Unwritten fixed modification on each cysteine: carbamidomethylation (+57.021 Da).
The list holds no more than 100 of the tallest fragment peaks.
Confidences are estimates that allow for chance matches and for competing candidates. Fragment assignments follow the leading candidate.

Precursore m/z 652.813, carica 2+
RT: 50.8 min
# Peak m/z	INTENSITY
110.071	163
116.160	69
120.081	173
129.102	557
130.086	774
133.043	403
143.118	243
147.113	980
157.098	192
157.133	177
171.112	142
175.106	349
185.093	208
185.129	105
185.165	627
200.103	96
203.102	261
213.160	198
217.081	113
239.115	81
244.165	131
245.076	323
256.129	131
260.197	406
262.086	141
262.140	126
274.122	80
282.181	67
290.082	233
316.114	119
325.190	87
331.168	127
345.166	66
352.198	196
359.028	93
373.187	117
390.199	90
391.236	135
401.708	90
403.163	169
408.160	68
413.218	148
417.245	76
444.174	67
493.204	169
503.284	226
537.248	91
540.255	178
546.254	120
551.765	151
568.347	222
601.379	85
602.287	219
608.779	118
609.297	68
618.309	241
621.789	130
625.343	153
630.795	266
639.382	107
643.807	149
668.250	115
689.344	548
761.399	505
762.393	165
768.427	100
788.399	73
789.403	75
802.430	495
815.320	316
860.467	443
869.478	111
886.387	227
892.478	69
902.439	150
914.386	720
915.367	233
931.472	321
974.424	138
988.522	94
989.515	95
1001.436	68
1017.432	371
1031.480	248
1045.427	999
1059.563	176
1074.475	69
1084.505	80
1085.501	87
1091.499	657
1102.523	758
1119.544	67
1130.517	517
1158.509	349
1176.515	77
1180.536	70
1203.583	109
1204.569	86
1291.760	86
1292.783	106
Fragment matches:
  147.11 y1
  260.20 y2
  391.24 y3
  788.40 y6
  902.44 y7
  1031.48 y8
  1102.52 y9
  551.77 y9++
  602.29 y10++
  203.10 b2
  668.25 b6
  815.32 b7
  914.39 b8
  1045.43 b9
  1158.51 b10
  129.10 y1-H2O
  130.09 y1-NH3
  1084.51 y9-H2O
  1085.50 y9-NH3
  185.09 b2-H2O
  256.13 b3-H2O
  175.11 a2
  886.39 a8
  1017.43 a9
  1130.52 a10
  643.81 precursor-H2O++
  120.08 immonium F
  789.40 y6 isotope
Rank 1: TTAENEFVMLK + a sodium ion in place of a proton (+21.982 Da) (site open)
Probability correct: 0.90
From protein: Keratin, type II cytoskeletal 5 (KRT5, P13647)
Position in protein: 266-276
Taxon: Homo sapiens
Observed mass: 1303.611 Da

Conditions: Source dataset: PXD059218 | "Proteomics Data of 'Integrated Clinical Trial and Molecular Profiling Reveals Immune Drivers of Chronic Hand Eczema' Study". Derived from Homo sapiens. Proteins were proteolysed with trypsin. Spectra from Orbitrap Exploris 480, fragmentation method HCD.